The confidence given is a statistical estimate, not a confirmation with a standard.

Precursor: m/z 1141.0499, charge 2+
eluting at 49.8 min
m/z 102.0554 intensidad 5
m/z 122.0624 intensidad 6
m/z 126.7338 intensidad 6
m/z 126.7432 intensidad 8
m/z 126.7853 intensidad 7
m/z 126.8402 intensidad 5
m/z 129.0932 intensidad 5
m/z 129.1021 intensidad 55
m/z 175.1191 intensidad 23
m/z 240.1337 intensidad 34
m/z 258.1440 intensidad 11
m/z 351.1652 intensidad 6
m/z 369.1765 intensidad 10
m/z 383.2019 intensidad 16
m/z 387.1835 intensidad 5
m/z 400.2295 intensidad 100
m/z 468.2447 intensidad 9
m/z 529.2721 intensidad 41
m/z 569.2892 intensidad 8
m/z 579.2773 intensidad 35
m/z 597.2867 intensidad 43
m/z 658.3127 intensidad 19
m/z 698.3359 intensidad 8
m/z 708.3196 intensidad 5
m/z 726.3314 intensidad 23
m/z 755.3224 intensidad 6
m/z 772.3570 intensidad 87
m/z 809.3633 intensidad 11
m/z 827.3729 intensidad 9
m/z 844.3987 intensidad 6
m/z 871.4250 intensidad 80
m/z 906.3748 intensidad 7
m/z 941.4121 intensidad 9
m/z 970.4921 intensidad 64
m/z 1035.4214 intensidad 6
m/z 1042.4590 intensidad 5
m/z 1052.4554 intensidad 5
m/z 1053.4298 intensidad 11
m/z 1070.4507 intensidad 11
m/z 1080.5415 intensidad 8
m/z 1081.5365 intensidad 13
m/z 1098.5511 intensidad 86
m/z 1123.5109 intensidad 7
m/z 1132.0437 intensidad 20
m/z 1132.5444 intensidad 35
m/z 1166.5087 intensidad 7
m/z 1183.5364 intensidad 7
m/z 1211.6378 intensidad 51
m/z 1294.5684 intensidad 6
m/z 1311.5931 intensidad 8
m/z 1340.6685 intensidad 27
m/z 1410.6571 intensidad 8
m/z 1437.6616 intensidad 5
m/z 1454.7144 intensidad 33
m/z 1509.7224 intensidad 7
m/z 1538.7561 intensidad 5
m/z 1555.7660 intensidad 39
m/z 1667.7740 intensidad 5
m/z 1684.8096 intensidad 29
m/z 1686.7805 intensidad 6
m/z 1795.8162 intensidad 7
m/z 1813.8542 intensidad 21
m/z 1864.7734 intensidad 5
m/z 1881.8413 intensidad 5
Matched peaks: immonium E at 102.0554; y1 at 175.1191; int EK-H2O at 240.1337; int EK at 258.1440; int EKE-H2O at 369.1765; y3-NH3 at 383.2019; int EKE at 387.1835; y3 at 400.2295; b4 at 468.2447; y4 at 529.2721; a5 at 569.2892; b5-H2O at 579.2773; b5 at 597.2867; y5 at 658.3127; a6 at 698.3359; b6-H2O at 708.3196; b6 at 726.3314; y6-NH3 at 755.3224; y6 at 772.3570; b7-H2O at 809.3633; b7 at 827.3729; y7 at 871.4250; b8 at 941.4121; y8 at 970.4921; a9 at 1042.4590; b9-H2O at 1052.4554; b9-NH3 at 1053.4298; b9 at 1070.4507; y9-H2O at 1080.5415; y9-NH3 at 1081.5365; y9 at 1098.5511; prec-H2O++ at 1132.0437; prec-NH3++ at 1132.5444; b10-NH3 at 1166.5087; b10 at 1183.5364; y10 at 1211.6378; b11-NH3 at 1294.5684; b11 at 1311.5931; y11 at 1340.6685; b12 at 1410.6571; y12 at 1454.7144; b13 at 1509.7224; y13-NH3 at 1538.7561; y13 at 1555.7660; y14-NH3 at 1667.7740; y14 at 1684.8096; y15-H2O at 1795.8162; y15 at 1813.8542; b16 at 1881.8413
Sequences that fit: {"[-17.0265]-QVEKEETNEIQVVNEEPQR": "99%"}
Modified residues: cyclisation to pyroglutamate on the N-terminus
Molecular formula: C95H153N27O38
Precursor error: -0.8 ppm
Protein's organism: Homo sapiens
Measured neutral mass: 2280.085 Da
Order taken from the database: Q1-K4, P17-Q18

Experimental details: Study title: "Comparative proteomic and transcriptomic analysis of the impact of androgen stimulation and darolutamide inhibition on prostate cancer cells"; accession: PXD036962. The specimen is from Homo sapiens. Digest: trypsin. Measured on Q Exactive Plus (HCD).